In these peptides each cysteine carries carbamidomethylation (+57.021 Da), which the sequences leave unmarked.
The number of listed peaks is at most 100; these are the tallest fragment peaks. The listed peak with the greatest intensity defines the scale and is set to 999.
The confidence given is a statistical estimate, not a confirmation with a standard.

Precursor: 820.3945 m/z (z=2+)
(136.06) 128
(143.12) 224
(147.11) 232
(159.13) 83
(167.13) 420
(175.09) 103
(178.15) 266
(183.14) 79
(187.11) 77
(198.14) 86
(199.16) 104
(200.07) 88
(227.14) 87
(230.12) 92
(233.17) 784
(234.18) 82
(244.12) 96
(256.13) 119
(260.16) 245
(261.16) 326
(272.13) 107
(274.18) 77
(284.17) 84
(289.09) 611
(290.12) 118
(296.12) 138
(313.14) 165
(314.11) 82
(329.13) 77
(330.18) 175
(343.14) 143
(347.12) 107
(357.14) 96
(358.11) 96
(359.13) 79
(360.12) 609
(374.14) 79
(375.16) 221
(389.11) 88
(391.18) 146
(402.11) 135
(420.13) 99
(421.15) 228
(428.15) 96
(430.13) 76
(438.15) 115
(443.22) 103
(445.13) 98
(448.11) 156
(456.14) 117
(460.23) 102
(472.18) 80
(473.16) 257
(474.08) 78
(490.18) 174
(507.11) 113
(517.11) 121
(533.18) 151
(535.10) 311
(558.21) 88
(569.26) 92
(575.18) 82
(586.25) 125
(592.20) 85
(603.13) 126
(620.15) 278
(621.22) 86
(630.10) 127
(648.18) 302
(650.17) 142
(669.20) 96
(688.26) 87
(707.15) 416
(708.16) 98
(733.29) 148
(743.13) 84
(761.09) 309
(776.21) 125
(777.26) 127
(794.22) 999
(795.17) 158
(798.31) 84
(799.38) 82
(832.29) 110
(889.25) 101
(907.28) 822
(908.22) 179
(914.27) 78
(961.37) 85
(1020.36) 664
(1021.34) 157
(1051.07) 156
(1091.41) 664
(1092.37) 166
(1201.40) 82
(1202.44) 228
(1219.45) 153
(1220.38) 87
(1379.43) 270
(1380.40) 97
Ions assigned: 147.11 [y1], 260.16 [y2], 375.16 [y3], 490.18 [y4], 650.17 [y5], 707.15 [y6], 794.22 [y7], 907.28 [y8], 1020.36 [y9], 1091.41 [y10], 1219.45 [y11], 1379.43 [y12], 261.16 [b2], 421.15 [b3], 620.15 [b5], 733.29 [b6], 357.14 [y3-H2O], 358.11 [y3-NH3], 472.18 [y4-H2O], 776.21 [y7-H2O], 889.25 [y8-H2O], 1202.44 [y11-NH3], 603.13 [b5-NH3], 233.17 [a2], 592.20 [a5], 621.22 [b5 iso1], 708.16 [y6 iso1], 795.17 [y7 iso1], 908.22 [y8 iso1], 1021.34 [y9 iso1], 1092.37 [y10 iso1], 1220.38 [y11 iso1]
Proposed sequence: FICQALLSGCDDIK
Estimated confidence: secure
PTMs: only the fixed ones | Intensity explained: 48%

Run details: The sample originates from Plasmodium berghei anka. Sample conditions: strain: ANKA; extract: anti-HA co-immunoprecipitation. Fragment masses are of low resolution, good to about 0.5 m/z.